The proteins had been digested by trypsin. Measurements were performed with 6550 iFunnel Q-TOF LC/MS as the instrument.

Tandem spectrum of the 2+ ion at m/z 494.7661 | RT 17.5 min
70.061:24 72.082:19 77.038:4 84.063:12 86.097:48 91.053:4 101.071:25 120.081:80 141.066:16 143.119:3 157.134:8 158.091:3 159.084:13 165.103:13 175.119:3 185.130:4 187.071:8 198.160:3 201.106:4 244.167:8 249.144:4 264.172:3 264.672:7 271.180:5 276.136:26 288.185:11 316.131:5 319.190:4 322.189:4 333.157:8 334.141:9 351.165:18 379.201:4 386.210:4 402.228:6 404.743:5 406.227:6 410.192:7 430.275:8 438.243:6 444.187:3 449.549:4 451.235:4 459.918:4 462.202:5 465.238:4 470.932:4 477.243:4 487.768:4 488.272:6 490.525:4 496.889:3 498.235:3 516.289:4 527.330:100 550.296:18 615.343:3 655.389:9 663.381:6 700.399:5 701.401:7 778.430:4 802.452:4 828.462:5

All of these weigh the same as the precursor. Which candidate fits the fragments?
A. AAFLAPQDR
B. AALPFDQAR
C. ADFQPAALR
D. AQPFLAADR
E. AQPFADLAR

Best fit: C
Tally of matched b and y ions: 1 for A, 1 for B, 9 for C, 1 for D and 1 for E.

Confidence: 0.90
Labelled peaks:
ion	m/z
imm(L/I)	86.097
imm(Q)	101.071
imm(F)	120.081
int AL-CO	157.134
y1-NH3	158.091
y1	175.119
int AL	185.130
b2	187.071
y5++	264.172
y2-NH3	271.180
int FQ	276.136
b3-H2O	316.131
b3	334.141
y4	430.275
b4-H2O	444.187
b4	462.202
y5	527.330
y6	655.389
y7	802.452